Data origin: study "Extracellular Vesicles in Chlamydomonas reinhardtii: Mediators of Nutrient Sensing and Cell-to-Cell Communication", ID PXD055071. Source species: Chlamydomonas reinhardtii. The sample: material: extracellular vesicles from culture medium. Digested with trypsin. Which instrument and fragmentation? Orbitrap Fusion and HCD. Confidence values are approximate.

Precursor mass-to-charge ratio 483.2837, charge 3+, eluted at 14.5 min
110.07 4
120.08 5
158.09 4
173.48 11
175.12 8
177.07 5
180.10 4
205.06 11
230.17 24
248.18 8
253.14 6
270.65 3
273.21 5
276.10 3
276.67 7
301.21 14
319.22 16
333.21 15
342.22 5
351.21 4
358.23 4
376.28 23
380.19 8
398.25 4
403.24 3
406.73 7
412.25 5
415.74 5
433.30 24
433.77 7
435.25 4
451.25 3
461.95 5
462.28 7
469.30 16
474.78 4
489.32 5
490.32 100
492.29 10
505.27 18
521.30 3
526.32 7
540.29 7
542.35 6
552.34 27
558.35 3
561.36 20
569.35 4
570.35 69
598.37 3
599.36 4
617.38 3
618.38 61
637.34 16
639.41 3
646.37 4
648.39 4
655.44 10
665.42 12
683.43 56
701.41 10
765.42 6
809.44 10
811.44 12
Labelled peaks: 376.28 [y1 +K(tmt)], 433.30 [y2 +G], 490.32 [y3 +G], 561.36 [y4 +A], 618.38 [y5 +G], 765.42 [y6 +M(ox)], 301.21 [b1 +(tmt)-A], 469.30 [b3 +PA], 570.35 [b4 +T], 683.43 [b5 +L], 701.41 [y6-64], 552.34 [b4-18], 665.42 [b5-18], 273.21 [a1], 542.35 [a4], 655.44 [a5], 461.95 [p-64^3], 177.07 [int M(ox)G-28], 205.06 [int M(ox)G], 276.10 [int M(ox)GA], 230.17 [tag ion], 462.28 [p-64^3 iso1]
Peptide candidates:
1) (tmt)-APATLM(ox)GAGGK(tmt) (prob. 99%)
Modified residues: a TMT 6/10/11-plex tag on the N-terminus, oxidation on M6 and a TMT 6/10/11-plex tag on K11; Chemical formula: C57[13C]8H112N14[15N]2O18S; Explained intensity: 65%; Backbone bonds with an ion: 9 of 10; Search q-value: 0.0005; Organism: Chlamydomonas reinhardtii; Precursor neutral mass: 1446.829 Da; Stretches of unproven order: P2-A3